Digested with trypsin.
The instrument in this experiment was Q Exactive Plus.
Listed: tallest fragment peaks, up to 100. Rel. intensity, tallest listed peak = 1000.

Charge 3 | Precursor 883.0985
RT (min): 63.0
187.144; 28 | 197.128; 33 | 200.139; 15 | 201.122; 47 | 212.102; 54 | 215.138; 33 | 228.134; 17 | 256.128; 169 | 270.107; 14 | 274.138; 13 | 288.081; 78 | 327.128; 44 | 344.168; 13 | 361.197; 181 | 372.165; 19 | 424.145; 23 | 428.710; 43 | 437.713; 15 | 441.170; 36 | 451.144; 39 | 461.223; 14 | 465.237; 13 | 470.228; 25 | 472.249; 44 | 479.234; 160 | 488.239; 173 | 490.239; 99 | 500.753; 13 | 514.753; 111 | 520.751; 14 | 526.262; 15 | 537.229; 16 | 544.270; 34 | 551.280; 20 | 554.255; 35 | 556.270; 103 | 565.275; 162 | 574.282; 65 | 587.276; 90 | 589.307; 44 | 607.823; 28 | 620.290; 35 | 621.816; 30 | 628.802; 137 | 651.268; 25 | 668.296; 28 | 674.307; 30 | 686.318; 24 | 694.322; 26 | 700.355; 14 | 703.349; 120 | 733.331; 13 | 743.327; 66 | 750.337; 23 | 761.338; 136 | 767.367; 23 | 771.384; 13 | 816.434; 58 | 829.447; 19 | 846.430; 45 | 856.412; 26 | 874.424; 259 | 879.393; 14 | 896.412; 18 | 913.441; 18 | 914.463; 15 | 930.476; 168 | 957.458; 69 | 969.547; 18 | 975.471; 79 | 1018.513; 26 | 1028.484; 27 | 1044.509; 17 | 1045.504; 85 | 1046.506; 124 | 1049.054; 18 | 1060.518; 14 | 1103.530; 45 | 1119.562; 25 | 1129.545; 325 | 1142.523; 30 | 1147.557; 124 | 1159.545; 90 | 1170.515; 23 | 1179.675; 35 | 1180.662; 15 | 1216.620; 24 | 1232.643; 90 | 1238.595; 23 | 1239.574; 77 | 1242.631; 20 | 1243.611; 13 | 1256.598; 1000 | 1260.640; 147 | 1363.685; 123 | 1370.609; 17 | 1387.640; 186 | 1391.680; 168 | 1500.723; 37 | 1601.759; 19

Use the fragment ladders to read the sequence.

Neutral precursor mass: 2646.274 Da, from m/z 883.0985 at charge 3+.

y series, C-terminal residue first, counted from water plus a proton (19.018):
y2 361.197: +342.179 = a gap, perhaps R + W
y3 490.239: +129.042 = E
y4 589.307: +99.068 = V
y5 703.349: +114.042 = N
y6 816.434: +113.085 = L/I
y7 930.476: +114.042 = N
y8 1045.504: +115.028 = D
y9 1159.545: +114.041 = N
y10 1256.598: +97.053 = P
y11 1387.640: +131.042 = M
y12 1500.723: +113.083 = L/I
y13 1601.759: +101.036 = T
Last y ion to whole peptide (MH+): 1045.52 = a gap, not read here

For the b series, read from the N-terminus and start from a proton (1.007):
b ion 472.249: +471.242 = a gap, not read here
b ion 587.276: +115.027 = D
b ion 674.307: +87.031 = S
b ion 761.338: +87.031 = S
b ion 874.424: +113.086 = L/I
b ion 975.471: +101.047 = T
b ion 1046.506: +71.035 = A
b ion 1147.557: +101.051 = T
b ion 1260.640: +113.083 = L/I
b ion 1391.680: +131.040 = M

Putting the steps together: (471.242 Da)DSSLTATLMPNDNLNVE(342.179 Da). This is not a full sequence. Any L could be I.

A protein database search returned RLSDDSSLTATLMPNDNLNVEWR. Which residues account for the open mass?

471.242 Da is RLSD, whose residues add up to 471.244.
342.179 Da is WR, whose residues add up to 342.180.
Its calculated mass is 2646.271 Da, and the precursor gives 2646.274.

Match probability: 99%
Annotated peaks: y10 (1256.60); b11-H2O (1129.55); b8 (874.42); y11 (1387.64); y2 (361.20); b9++ (488.24); int. TAT-H2O (256.13); y7 (930.48); b13 (1391.68); b11-H2O++ (565.28); b9-H2O++ (479.23); b12 (1260.64); y10++ (628.80); b7 (761.34); b11 (1147.56); b10 (1046.51); a13 (1363.69); y5 (703.35); b10-H2O++ (514.75); y3 (490.24); y9 (1159.55); a12 (1232.64); b5 (587.28); y8 (1045.50); b9 (975.47); y10-NH3 (1239.57); b9-H2O (957.46); b7-H2O (743.33); b11++ (574.28); y6 (816.43); int. PN (212.10); int. LS (201.12); a8 (846.43); y4 (589.31); int. PND (327.13); b4 (472.25); b8-H2O++ (428.71); y12 (1500.72); int. PNDN (441.17); int. PNDNL (554.26); y10-NH3++ (620.29); int. LT-H2O (197.13); int. LT (215.14); b6 (674.31); b12-H2O++ (621.82); y9-NH3 (1142.52); int. LT-CO (187.14); int. PNDNLN (668.30); b8-H2O (856.41); a10 (1018.51); y11++ (694.32); a11 (1119.56); y5-NH3 (686.32); y10-H2O (1238.60); b12-H2O (1242.63); y13 (1601.76); b7-H2O++ (372.17); y7-NH3 (913.44); int. NL (228.13); y11-NH3 (1370.61); b8++ (437.71); int. NL-CO (200.14); y2-NH3 (344.17); int. TAT (274.14); b12-NH3 (1243.61)